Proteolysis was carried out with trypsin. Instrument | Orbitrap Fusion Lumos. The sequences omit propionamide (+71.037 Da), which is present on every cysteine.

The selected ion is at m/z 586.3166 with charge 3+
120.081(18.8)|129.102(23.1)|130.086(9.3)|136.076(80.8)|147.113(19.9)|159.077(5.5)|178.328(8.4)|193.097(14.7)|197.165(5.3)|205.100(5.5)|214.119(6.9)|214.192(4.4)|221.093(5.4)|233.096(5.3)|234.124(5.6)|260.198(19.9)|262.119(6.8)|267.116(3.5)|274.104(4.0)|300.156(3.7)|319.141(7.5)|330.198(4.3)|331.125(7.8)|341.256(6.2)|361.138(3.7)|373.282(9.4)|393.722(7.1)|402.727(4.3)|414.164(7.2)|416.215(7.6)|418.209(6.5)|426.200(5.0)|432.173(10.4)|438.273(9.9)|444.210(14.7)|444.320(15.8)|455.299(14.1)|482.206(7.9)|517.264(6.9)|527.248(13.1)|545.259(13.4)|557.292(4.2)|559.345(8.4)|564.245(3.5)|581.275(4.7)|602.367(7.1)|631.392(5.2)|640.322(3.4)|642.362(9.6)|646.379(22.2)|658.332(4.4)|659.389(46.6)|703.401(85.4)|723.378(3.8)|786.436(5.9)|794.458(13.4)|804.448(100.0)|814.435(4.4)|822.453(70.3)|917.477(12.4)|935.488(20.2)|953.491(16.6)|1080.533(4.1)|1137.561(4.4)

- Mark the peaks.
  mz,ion
804.448,y8
703.401,y7
136.076,immonium Y
822.453,b7
659.389,b6
129.102,y1-H2O
646.379,y6
935.488,y9
260.198,y2
147.113,y1
120.081,immonium F
953.491,b8
444.320,y4
193.097,int. GY-CO
455.299,b4
794.458,a7
917.477,y9-H2O
438.273,b4-NH3
642.362,b6-NH3
373.282,y3
130.086,y1-NH3
559.345,y5
482.206,int. NFGY
331.125,int. GSDA
319.141,int. NFG
393.722,y8-H2O(2+)
602.367,b5
214.119,int. VN
262.119,int. NF
418.209,int. VNFG
341.256,b3
786.436,y8-H2O
234.124,int. NF-CO
205.100,int. MT-CO
159.077,int. TG
221.093,int. GY
233.096,int. MT
631.392,a6
214.192,a2
1137.561,y11-H2O
330.198,b6(2+)
402.727,y8(2+)
1080.533,y10-H2O
274.104,int. SDA
361.138,int. TGSD
300.156,int. DAL

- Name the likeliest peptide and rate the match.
  KIVNFGYMTGSDALIK
Estimated confidence: 0.99

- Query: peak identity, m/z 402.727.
  m/z 402.727 represents y8(2+), namely the last 8 residues (TGSDALIK), charge 2+.

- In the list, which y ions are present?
  y1, y2, y3, y4, y5, y6, y7, y8 and y9.

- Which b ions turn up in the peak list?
  b3, b4, b5, b6, b7 and b8.

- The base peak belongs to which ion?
  It is y8 at m/z 804.448: the last 8 residues (TGSDALIK), charge 1+.